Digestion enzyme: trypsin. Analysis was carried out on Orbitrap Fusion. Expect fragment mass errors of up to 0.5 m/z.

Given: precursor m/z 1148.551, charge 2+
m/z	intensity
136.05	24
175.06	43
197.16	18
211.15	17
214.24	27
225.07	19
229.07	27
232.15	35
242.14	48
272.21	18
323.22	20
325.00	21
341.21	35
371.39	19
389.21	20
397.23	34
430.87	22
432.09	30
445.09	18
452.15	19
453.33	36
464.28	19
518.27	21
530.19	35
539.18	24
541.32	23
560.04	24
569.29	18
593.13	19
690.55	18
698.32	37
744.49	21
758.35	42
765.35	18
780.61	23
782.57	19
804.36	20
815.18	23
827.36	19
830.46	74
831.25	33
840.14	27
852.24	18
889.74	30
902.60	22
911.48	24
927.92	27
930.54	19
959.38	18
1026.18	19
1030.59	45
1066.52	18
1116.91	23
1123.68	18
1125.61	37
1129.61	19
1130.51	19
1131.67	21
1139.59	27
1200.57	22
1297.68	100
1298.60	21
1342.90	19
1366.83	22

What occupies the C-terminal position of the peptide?
R, that is, arginine.

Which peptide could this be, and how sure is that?
QLVEVEGEDPAVAEPEATEAGR - very high

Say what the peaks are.
y13 at 1297.68, y8 at 830.46, b2 at 242.14, y10 at 1030.59, y1 at 175.06, b6 at 698.32, b3 at 341.21, y2 at 232.15, y4 at 432.09, a2 at 214.24, a5 at 541.32, y12 at 1200.57, y13 isotope at 1298.60, b3-H2O at 323.22, b4-H2O at 452.15, b2-NH3 at 225.07, y11 at 1129.61, y9 at 959.38, b5 at 569.29